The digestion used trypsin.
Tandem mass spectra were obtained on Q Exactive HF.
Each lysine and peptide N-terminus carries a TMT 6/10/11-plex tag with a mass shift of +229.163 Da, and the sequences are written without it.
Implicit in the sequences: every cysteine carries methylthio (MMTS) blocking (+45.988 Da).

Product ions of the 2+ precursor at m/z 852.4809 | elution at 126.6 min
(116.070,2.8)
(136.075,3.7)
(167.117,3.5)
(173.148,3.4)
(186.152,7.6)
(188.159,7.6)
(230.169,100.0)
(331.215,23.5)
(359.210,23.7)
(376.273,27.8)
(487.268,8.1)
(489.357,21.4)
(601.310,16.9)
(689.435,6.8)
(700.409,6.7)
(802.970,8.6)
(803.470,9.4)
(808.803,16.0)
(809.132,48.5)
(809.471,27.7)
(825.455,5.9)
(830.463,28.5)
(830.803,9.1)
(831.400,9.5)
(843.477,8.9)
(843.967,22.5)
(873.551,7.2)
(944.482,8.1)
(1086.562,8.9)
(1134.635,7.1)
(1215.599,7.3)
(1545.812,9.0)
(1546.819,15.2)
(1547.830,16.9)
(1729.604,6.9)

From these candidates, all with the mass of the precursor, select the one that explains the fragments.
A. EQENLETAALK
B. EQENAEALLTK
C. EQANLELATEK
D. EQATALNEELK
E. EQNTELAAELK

E; EQNTELAAELK. Number of matched b and y ions: 5 for A, 3 for B, 3 for C, 7 for D and 11 for E.

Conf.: confident
Marked peaks:
| m/z | ion |
|---|---|
| 376.273 | y1 |
| 489.357 | y2 |
| 689.435 | y4 |
| 873.551 | y6 |
| 359.210 | b1 |
| 487.268 | b2 |
| 601.310 | b3 |
| 831.400 | b5 |
| 944.482 | b6 |
| 1086.562 | b8 |
| 1215.599 | b9 |
| 331.215 | a1 |
| 843.477 | precursor-H2O++ |
| 843.967 | precursor-NH3++ |
| 230.169 | tag ion |